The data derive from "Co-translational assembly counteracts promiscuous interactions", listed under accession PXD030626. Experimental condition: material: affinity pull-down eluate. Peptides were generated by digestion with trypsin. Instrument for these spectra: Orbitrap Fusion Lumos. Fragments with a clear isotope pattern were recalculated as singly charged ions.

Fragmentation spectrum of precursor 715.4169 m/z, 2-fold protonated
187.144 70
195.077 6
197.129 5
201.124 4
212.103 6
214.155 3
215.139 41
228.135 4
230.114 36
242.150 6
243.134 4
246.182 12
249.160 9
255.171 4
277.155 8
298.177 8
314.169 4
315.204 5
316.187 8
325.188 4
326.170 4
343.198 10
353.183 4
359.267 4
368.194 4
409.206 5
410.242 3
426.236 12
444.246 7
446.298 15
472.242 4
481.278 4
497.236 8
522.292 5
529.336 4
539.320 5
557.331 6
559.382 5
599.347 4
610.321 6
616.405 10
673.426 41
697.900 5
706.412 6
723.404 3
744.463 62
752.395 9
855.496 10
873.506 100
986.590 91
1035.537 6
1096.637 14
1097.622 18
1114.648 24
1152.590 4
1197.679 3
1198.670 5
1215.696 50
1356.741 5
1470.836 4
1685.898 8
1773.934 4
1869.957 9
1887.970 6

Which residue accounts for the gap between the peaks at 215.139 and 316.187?
Measured gap 101.048 versus residue mass 101.048: a match to threonine (T).

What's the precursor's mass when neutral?
A neutral mass of 1428.819 Da follows from (m/z − 1.00728) × 2.

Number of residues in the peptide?
14 residues.

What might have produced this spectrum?
1) TLTQLEAGGLSIVK, probability 0.99

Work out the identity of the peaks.
a(2) at 187.144; b(2)-H2O at 197.129; internal-LS at 201.124; internal-TQ-H2O at 212.103; internal-QL-CO at 214.155; b(2) at 215.139; internal-GGL at 228.135; internal-TQ at 230.114; internal-QL at 242.150; internal-LE at 243.134; y(2) at 246.182; b(3)-H2O at 298.177; internal-LEA at 314.169; b(3) at 316.187; internal-LTQ-H2O at 325.188; internal-LTQ at 343.198; y(3) at 359.267; b(4)-H2O at 426.236; b(4) at 444.246; y(4) at 446.298; internal-TQLE at 472.242; a(5) at 529.336; b(5)-H2O at 539.320; b(5) at 557.331; y(5) at 559.382; y(12)-H2O^2+ at 599.347; y(6) at 616.405; y(7) at 673.426; precursor-H2O^2+ at 706.412; y(8) at 744.463; y(9)-H2O at 855.496; y(9) at 873.506; y(10) at 986.590; y(11)-H2O at 1096.637; y(11)-NH3 at 1097.622; y(11) at 1114.648; y(12)-H2O at 1197.679; y(12)-NH3 at 1198.670; y(12) at 1215.696

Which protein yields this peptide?
Midasin (MDN1, Q12019), residues 4734 to 4747.

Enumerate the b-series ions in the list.
b2, b3, b4 and b5.

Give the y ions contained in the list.
y2, y3, y4, y5, y6, y7, y8, y9, y10, y11 and y12.

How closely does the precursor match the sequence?
Calc. m/z 715.4167, error +0.3 ppm.